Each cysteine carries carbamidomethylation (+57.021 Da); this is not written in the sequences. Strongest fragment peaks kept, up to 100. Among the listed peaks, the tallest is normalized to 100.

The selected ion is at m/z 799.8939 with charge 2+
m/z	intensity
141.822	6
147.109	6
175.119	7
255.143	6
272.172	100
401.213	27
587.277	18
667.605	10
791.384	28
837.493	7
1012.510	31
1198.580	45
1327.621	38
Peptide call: AVHGHRPAADADEPR
P(correct): 90%
Elemental formula: C66H103N25O22
Theoretical neutral mass: 1597.7710 Da
Intensity explained: 91%
Cleavages seen: 4 of 14
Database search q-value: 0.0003
Source protein: Uncharacterized protein (FRAAL1241, Q0RRB8)
Location: 389-403
Taxon: Frankia alni
Measured neutral mass: 1597.773 Da
Residues the ladder does not order: A1-D10, A11-D12
Matched peaks:
  175.12 y1
  255.14 y2-NH3
  272.17 y2
  401.21 y3
  587.28 y5
  791.38 prec-NH3++
  1012.51 b10
  1198.58 b12
  1327.62 b13

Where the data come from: Organism of origin: Frankia alni ACN14a. Experimental condition: strain: ACN14a. Proteins were cut into peptides with trypsin. The mass spectrometer was Q Exactive.